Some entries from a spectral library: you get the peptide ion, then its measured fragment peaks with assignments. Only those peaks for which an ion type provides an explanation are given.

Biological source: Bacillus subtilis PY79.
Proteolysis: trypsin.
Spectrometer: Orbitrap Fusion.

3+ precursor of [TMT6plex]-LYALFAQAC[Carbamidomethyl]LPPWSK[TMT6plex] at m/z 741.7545
101.0713	67	immonium Q
120.0811	654	immonium F
136.0761	130	immonium Y
159.0921	79	immonium W
230.1711	708	cleaved tag
315.2608	152	a1
343.2561	297	b1
376.2779	320	y1
463.3110	354	y2
506.3208	128	b2
577.3589	288	b3
649.3940	115	y3
690.4437	876	b4
746.4469	515	y4
837.5144	431	b5
843.4982	999	y5
908.5511	301	b6
Confidence: 0.99

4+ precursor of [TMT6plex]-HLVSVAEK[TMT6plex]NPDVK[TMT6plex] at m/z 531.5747
159.1133	96	internal VS-CO
184.1188	45	b1 2+
187.1083	51	internal VS
213.0877	88	internal PD
230.1709	719	cleaved tag
339.2354	103	a1
367.2303	980	b1
376.2769	514	y1
452.3198	80	a2
472.3095	53	internal K[TMT6plex]N
475.3457	710	y2
480.3148	999	b2
487.3096	77	internal EK[TMT6plex]
551.3885	352	a3
558.3468	168	internal AEK[TMT6plex]
579.3834	490	b3
579.8680	125	y6 2+
590.3731	315	y3
601.3530	97	internal EK[TMT6plex]N
648.4059	982	b4-H2O
661.9143	86	b8 2+
666.4158	817	b4
669.4150	63	y4-H2O
672.3904	153	internal AEK[TMT6plex]N
684.3898	69	internal K[TMT6plex]NPD
687.4258	718	y4
737.4896	102	a5
747.4729	184	b5-H2O
765.4836	126	b5
801.4697	94	y5
836.5214	59	b6
965.5630	44	b7
1287.7736	325	y7
1341.7837	94	y8-NH3
1358.8083	599	y8
1408.8717	88	a9
1436.8734	280	b9
1457.8772	102	y9
1527.8833	105	y10-NH3
1544.9088	472	y10
Confidence: 0.99

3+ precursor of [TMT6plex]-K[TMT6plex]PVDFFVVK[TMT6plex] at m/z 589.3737
120.0812	113	immonium F
230.1709	438	cleaved tag
376.2771	327	y1
475.3459	181	y2
559.4352	131	a1
574.4147	90	y3
587.4304	208	b1
721.4835	74	y4
755.5567	145	a3
783.5547	88	b3
868.5519	347	y5
898.5787	999	b4
983.5782	84	y6
1045.6482	115	b5
1179.7000	83	y8
1192.7064	124	b6
1263.7896	30	a7
1291.7900	70	b7
Confidence: 0.90

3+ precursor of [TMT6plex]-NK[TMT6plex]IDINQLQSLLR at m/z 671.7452
175.1195	181	y1
230.1710	927	cleaved tag
344.2147	154	b1
616.3807	75	y5
634.3793	100	b7-NH3 2+
673.4788	79	a2
701.4735	112	b2
729.4642	88	y6
786.5633	77	a3
929.5858	870	b4
971.5677	121	y8
1042.6726	82	b5
1084.6510	261	y9
1156.7178	257	b6
1199.6788	95	y10
1256.7732	135	a7
1284.7728	351	b7
1397.8580	174	b8
2013.2300	999	prec
Confidence: 0.99